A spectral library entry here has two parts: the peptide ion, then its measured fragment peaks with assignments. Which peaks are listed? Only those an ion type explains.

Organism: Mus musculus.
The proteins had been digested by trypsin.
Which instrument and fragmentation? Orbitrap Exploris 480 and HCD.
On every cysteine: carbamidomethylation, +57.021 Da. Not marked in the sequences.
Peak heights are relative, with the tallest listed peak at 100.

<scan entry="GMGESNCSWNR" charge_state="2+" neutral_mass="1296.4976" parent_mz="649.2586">
<masses>159.077 161.075 175.119 187.072 189.069 246.091 289.162 475.243 546.225 722.304 836.349 923.380 1092.412 1109.445</masses>
<heights>11.3 57.1 24.3 24.6 32.8 29.7 24.0 17.2 15.0 39.0 34.0 100.0 8.8 83.1</heights>
<ion>"internal GE-CO" "a2" "y1" "internal GE" "b2" "b3" "y2" "y3" "y9-H2O^2" "y5" "y6" "y7" "y9-NH3" "y9"</ion>
</scan>
Conf.: firm, 99%

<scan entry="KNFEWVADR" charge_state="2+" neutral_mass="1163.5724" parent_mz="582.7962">
<masses>175.119 226.118 460.250 574.283 646.331 775.374 922.443 1036.486</masses>
<heights>43.7 19.4 15.7 35.8 44.1 41.3 70.2 100.0</heights>
<ion>"y1" "b2-NH3" "y4" "precursor-NH3^2" "y5" "y6" "y7" "y8"</ion>
</scan>
Conf.: firm, 99%

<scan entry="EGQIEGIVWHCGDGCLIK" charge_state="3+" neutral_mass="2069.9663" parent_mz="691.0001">
<masses>110.071 129.102 130.086 147.112 169.061 186.087 242.150 297.120 315.131 530.240 590.333 623.284 672.811 757.866 758.367 762.381 813.381 822.385 878.923 922.416 1059.474 1245.559</masses>
<heights>56.1 47.4 15.2 34.8 23.7 26.6 19.1 100.0 41.4 29.9 18.9 40.9 35.8 71.8 75.0 19.7 27.5 61.0 31.6 33.8 37.2 24.2</heights>
<ion>"imm. H" "y1-H2O" "y1-NH3" "y1" "b2-H2O" "internal GQ" "internal QI" "b3-H2O" "b3" "y9^2" "y5" "y10^2" "y11^2" "y13^2" "y13^2 13C" "y7" "y14-H2O^2" "y14^2" "y15^2" "y8" "y9" "y10"</ion>
</scan>
Conf.: firm, 99%

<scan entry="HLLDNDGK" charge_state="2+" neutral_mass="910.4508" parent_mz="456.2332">
<masses>110.071 129.102 130.086 147.113 204.135 223.155 251.150 319.163 433.204 661.315 708.329 774.401</masses>
<heights>100.0 84.1 19.2 37.6 41.4 46.9 54.3 9.8 13.9 44.2 16.4 28.4</heights>
<ion>"imm. H" "y1-H2O" "y1-NH3" "y1" "y2" "a2" "b2" "y3" "y4" "y6" "b6" "y7"</ion>
</scan>
Conf.: firm, 99%

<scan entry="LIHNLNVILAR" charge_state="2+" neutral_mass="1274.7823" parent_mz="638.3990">
<masses>110.071 175.119 199.181 251.150 252.110 346.223 359.240 364.235 472.325 478.276 516.801 525.315 571.389 581.857 591.364 629.889 685.436 798.520 912.563 1049.622</masses>
<heights>43.6 9.2 15.6 5.3 11.7 4.1 3.8 24.1 5.7 6.2 10.2 100.0 3.5 7.2 3.1 6.4 18.4 23.7 57.7 21.1</heights>
<ion>"imm. H" "y1" "a2" "internal IH" "internal HN" "b3-H2O" "y3" "b3" "y4" "b4" "y9-NH3^2" "y9^2" "y5" "y10^2" "b5" "precursor-NH3^2" "y6" "y7" "y8" "y9"</ion>
</scan>
Conf.: firm, 99%